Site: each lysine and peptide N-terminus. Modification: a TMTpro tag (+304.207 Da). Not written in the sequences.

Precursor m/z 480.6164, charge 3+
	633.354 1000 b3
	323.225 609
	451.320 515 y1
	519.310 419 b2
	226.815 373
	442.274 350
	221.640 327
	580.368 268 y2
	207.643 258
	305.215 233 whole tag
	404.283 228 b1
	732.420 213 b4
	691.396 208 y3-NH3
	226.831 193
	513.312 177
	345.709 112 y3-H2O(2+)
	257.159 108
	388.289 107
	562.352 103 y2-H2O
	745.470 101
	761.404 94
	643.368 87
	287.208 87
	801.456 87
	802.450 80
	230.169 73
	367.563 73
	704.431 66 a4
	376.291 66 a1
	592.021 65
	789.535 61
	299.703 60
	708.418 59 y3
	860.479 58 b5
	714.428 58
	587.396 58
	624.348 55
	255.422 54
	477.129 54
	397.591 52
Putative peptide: VDNVQEK
Assignment confidence: 99%
Could also be: none found
Formula: C50[13C]14H108N12[15N]4O20
Monoisotopic mass: 1438.8277 Da
Error: -0.2 ppm
Backbone bonds with an ion: 6 of 6
Residues whose order the peaks leave open: none

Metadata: Proteins were proteolysed with trypsin. MS instrument: Orbitrap Fusion Lumos.